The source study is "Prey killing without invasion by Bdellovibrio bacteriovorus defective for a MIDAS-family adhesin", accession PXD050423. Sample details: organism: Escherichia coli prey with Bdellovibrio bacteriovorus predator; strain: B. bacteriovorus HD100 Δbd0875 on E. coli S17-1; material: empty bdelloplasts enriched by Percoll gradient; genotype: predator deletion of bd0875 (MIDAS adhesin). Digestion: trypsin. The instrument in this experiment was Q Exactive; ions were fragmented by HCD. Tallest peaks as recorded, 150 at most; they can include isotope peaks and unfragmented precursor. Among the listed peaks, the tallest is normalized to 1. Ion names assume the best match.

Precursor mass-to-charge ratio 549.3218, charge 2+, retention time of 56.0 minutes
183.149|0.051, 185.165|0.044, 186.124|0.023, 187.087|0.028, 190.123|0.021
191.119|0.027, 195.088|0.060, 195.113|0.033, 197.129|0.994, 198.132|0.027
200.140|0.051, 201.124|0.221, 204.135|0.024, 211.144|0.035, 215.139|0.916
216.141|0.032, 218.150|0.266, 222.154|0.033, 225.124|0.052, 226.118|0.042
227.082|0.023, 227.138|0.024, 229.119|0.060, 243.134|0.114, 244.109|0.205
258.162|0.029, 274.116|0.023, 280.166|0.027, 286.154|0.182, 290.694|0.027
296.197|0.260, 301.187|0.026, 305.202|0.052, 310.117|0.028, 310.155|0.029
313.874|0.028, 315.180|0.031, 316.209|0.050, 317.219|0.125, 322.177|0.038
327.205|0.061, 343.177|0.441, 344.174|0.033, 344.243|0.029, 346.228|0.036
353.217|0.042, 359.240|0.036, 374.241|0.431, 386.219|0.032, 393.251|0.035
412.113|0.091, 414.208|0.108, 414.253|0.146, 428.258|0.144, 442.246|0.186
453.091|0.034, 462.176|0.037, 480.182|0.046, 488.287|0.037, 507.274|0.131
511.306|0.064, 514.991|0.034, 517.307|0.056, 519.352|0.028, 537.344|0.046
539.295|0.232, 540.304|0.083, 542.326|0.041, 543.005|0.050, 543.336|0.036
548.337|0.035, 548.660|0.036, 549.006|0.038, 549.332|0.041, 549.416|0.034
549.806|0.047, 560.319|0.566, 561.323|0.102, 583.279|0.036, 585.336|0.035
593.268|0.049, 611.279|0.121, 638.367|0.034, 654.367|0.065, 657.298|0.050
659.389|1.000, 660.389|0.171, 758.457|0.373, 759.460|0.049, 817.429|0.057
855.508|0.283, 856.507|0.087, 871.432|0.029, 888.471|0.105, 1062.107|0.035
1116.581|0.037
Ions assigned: 218.150 y2 +AK, 317.219 y3 +V, 374.241 y4 +G, 560.319 y5 +W, 659.389 y6 +V, 758.457 y7 +V, 855.508 y8 +P, 428.258 y8 2+, 243.134 b2 +EL, 200.140 y2-H2O, 201.124 y2-NH3, 225.124 b2-H2O, 322.177 b3-H2O, 215.139 a2, 183.149 LP-CO internal, 197.129 PV internal, 211.144 LP internal, 244.109 WG internal, 258.162 VW-CO internal, 286.154 VW internal, 296.197 PVV internal, 343.177 VWG internal, 442.246 VVWG internal, 539.295 PVVWG internal, 638.367 PVVWGV internal, 198.132 PV internal M+1, 216.141 a2 M+1, 561.323 y5 M+1, 660.389 y6 M+1, 759.460 y7 M+1, 856.507 y8 M+1
Suggested sequence: ELPVVWGVAK (confidence 99%)
Modified residues: none; Monoisotopic mass: 1096.6281 Da; Share of listed intensity explained: 72%; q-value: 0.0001; Measured neutral mass: 1096.629 Da; Order not shown by the fragments: E1-L2, A9-K10